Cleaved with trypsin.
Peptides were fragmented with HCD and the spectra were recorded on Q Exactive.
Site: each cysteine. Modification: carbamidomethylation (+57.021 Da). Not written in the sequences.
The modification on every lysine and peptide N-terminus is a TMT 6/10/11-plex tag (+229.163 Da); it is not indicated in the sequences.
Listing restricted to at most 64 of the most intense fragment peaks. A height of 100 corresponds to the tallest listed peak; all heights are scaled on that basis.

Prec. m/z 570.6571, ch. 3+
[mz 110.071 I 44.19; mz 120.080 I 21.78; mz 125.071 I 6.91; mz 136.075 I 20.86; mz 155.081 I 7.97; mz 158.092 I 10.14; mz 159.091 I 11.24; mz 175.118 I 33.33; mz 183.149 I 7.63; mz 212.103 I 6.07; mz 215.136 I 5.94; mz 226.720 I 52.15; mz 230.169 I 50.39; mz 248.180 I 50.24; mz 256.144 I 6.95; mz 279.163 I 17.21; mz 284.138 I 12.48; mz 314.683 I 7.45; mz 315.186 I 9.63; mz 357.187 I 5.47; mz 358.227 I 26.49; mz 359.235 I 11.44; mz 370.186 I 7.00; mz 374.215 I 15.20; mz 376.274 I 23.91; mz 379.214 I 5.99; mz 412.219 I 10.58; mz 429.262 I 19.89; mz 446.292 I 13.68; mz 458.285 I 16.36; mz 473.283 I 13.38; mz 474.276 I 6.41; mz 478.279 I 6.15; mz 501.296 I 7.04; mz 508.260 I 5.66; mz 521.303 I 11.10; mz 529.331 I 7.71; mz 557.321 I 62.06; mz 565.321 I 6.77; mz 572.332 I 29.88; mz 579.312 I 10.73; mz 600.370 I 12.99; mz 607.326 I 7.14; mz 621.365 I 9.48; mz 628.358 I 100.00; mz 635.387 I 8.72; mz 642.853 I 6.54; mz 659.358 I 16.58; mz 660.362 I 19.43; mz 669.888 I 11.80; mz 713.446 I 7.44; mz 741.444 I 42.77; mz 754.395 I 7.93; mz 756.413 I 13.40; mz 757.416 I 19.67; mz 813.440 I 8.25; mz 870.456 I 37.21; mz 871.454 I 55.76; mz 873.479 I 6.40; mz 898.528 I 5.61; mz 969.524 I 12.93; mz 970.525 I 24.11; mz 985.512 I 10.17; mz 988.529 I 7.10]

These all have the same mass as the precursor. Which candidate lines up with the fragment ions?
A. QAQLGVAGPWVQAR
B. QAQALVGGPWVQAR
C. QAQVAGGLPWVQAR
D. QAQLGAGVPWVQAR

Answer: B
Matched ions (b and y): 9 for A, 13 for B, 8 for C and 8 for D.

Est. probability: 0.99
Assigned peaks: 175.118 is y1 +R; 374.215 is y3 +QA; 473.283 is y4 +V; 659.358 is y5 +W; 756.413 is y6 +P; 813.440 is y7 +G; 870.456 is y8 +G; 969.524 is y9 +V; 358.227 is b1 +Q; 429.262 is b2 +A; 557.321 is b3 +Q; 628.358 is b4 +A; 741.444 is b5 +L; 158.092 is y1-NH3; 357.187 is y3-NH3; 529.331 is a3; 600.370 is a4; 713.446 is a5; 212.103 is internal GGP; 159.091 is immonium W; 230.169 is cleaved tag; 359.235 is b1 isotope